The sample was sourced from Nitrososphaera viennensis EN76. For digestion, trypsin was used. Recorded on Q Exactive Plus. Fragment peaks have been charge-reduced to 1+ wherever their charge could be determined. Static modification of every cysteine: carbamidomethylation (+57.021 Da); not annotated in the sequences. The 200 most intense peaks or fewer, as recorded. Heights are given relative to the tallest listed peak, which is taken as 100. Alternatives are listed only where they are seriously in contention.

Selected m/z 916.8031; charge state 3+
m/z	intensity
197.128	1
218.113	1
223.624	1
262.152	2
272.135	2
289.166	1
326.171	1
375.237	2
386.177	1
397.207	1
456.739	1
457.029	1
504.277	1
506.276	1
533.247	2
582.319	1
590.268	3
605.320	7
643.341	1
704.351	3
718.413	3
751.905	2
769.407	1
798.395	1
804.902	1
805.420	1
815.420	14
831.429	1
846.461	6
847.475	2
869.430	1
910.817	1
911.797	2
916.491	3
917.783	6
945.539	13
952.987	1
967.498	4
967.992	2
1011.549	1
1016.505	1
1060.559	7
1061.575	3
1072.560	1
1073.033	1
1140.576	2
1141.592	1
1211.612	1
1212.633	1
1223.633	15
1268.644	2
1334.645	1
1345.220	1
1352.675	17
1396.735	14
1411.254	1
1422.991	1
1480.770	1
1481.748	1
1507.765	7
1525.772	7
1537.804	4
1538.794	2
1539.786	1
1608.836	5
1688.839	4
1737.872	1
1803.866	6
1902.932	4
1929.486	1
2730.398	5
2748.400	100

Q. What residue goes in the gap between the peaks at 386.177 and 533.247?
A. The gap amounts to 147.070; the matching residue is phenylalanine (F) at residue mass 147.068.

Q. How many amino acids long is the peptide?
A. 24 residues.

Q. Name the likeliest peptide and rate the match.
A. {"RDNFGPKPVEAGKEYDVQITEISR": "99%"}

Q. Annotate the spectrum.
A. PV internal = 197.128, y2+ = 262.152, b2+ = 272.135, PVE internal = 326.171, y3+ = 375.237, b3+ = 386.177, PVEA internal = 397.207, b8++ = 456.739, y4+ = 504.277, b9++ = 506.276, b4+ = 533.247, b5+ = 590.268, y5+ = 605.320, y6+ = 718.413, y13++ = 769.407, b7-NH3+ = 798.395, y14++ = 804.902, b7+ = 815.420, y7+ = 846.461, y15++ = 869.430, prec-H2O+++ = 910.817, y8+ = 945.539, y17++ = 967.498, y17++ isotope = 967.992, b9+ = 1011.549, y9+ = 1060.559, b19++ = 1072.560, b10+ = 1140.576, b11+ = 1211.612, y10+ = 1223.633, b12+ = 1268.644, y11-H2O+ = 1334.645, y11+ = 1352.675, b13+ = 1396.735, y12+ = 1480.770, b14-H2O+ = 1507.765, b14+ = 1525.772, y13+ = 1537.804, y14+ = 1608.836, b15+ = 1688.839, y15+ = 1737.872, b16+ = 1803.866, b17+ = 1902.932, prec+ = 2748.400

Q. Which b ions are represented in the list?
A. b2, b3, b4, b5, b7, b8, b9, b10, b11, b12, b13, b14, b15, b16, b17 and b19.

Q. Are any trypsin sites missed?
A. 2, located after R1 and K13.

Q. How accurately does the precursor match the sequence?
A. Against the calculated m/z of 916.8032, the error is -0.1 ppm.